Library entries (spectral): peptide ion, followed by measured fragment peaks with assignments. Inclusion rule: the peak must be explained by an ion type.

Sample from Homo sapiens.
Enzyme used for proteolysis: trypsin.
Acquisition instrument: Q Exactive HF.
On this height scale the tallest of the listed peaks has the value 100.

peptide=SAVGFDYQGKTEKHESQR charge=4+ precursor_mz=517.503
101.071 7 imm(Q)
110.072 22 imm(H)
120.081 74 imm(F)
129.102 86 VG-CO internal
131.082 100 a2
136.076 34 imm(Y)
157.097 6 VG internal
159.076 58 b2
175.118 34 y1
177.102 73 GF-CO internal
205.097 22 GF internal
216.095 5 SQ internal
258.144 9 b3
263.103 10 FD internal
292.131 6 YQ internal
320.124 30 GFD internal
328.659 31 y5^2+
390.208 23 y3
497.584 10 y12^3+
507.752 9 y8^2+
519.248 35 y4
584.952 6 y14^3+
600.307 45 y10^2+
603.954 23 y15^3+
604.289 30 y15^3+ iso1
655.326 20 y11-H2O^2+
655.831 33 y11-NH3^2+
656.318 52 y5
664.337 11 y11^2+
745.873 36 y12^2+
784.406 18 y6
803.383 45 y13^2+
905.425 11 y15^2+
1014.484 7 y8
1199.591 7 y10
Estimated confidence: secure, 99%

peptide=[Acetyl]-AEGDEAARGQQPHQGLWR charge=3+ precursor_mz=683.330
102.055 61 imm(E)
110.072 17 imm(H)
114.055 56 b1
159.091 13 imm(W)
175.120 82 y1
447.239 19 y7^2+
531.303 23 y4
602.631 16 y16^3+
645.645 21 y17^3+
659.362 43 y5
752.898 16 y13^2+
808.891 13 y14-NH3^2+
817.417 60 y14^2+
874.933 22 y15^2+
893.468 47 y7
903.451 100 y16^2+
1027.436 12 b10
1155.486 14 b11
Estimated confidence: secure, 99%

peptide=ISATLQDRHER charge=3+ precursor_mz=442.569
110.072 12 imm(H)
112.087 2 imm(R-NH3)
131.081 6 SA-CO internal
159.076 5 SA internal
173.092 1 AT internal
173.128 16 a2
175.119 32 y1
183.112 7 b2-H2O
201.124 10 b2
242.113 3 SAT-H2O internal
260.124 3 SAT internal
299.165 26 y4^2+
304.160 2 y2
420.703 1 y6^2+
423.210 1 y3-H2O
477.249 6 y7^2+
519.258 2 y8-NH3^2+
527.775 15 y8^2+
554.286 6 y9-H2O^2+
554.779 5 y9-NH3^2+
563.291 40 y9^2+
580.290 1 y4-NH3
597.315 6 y4
597.803 15 y10-H2O^2+
598.299 19 y10-NH3^2+
606.808 100 y10^2+
695.318 3 y5-NH3
823.378 8 y6-NH3
936.458 2 y7-NH3
Estimated confidence: secure, 99%

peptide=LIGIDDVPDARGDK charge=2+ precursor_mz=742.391
129.102 6 y1-H2O
143.118 21 IG-CO internal
147.113 5 y1
171.113 11 IG internal
199.180 100 a2
227.176 42 b2
284.122 4 PDA internal
284.197 53 b3
286.139 6 GID internal
330.131 3 DDV internal
399.223 3 IGID internal
401.166 14 GIDD internal
544.253 4 y10^2+
546.301 51 y5
612.277 5 PDARGD internal
629.302 12 y12^2+
661.333 4 y6
758.380 90 y7
857.454 34 y8
972.479 22 y9
1087.505 41 y10
1257.608 40 y12
Estimated confidence: secure, 99%

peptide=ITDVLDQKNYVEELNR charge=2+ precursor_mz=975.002
312.156 39 b3-H2O
330.166 100 b3
401.239 32 a4
402.244 38 y3
429.236 55 b4
759.396 32 y6
1036.501 59 y8
1164.591 48 y9
1292.656 39 y10
1407.664 46 y11
Estimated confidence: secure, 99%